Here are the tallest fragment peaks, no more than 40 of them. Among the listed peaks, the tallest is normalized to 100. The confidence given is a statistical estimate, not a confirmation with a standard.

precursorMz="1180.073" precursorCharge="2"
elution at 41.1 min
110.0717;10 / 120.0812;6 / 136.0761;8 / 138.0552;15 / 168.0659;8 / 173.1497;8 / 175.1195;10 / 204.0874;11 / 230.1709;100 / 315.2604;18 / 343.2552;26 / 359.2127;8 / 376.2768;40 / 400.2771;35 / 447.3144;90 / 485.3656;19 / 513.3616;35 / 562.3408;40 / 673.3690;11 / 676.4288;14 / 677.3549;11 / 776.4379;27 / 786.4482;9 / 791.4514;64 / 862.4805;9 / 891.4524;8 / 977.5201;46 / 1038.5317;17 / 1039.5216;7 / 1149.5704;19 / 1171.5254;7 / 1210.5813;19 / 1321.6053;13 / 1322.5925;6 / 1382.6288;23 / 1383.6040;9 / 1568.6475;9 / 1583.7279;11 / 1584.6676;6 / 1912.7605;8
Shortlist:
#1 (+229.16)-LGIYDADGDGDFDVDDAK(+229.16)	very strong, 99%
Formula: C97[13C]8H157N21[15N]2O38
Matched intensity: 79%
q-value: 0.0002
Species: Homo sapiens
Neutral mass: 2358.131 Da
Order not fixed by the main ion series: A6-D7, G8-D9, G10-D11, F12-D13, V14-D15
What each peak is:
* 120.0812 = imm(F)
* 136.0761 = imm(Y)
* 230.1709 = cleaved tag
* 315.2604 = a1
* 343.2552 = b1
* 376.2768 = y1
* 400.2771 = b2
* 447.3144 = y2
* 485.3656 = a3
* 513.3616 = b3
* 562.3408 = y3
* 676.4288 = b4
* 776.4379 = y5
* 791.4514 = b5
* 977.5201 = b7
* 1038.5317 = y7
* 1149.5704 = b9
* 1210.5813 = y9
* 1321.6053 = b11
* 1382.6288 = y11

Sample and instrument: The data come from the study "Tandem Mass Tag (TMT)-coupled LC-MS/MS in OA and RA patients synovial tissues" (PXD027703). The biological material was derived from Homo sapiens. Synovial tissue lysed in SDT buffer (SDS, Tris, DTT), trypsin digestion, TMT labelling, high pH reversed-phase fractionation into fractions, LC-MS/MS on Q Exactive. Sample conditions: run type: fraction series; material: synovial tissue; mixed groups: rheumatoid arthritis pools and osteoarthritis pools; extract: high pH reversed-phase peptide fraction. The enzyme used for digestion was trypsin. Spectra were acquired by HCD fragmentation; the instrument was Q Exactive.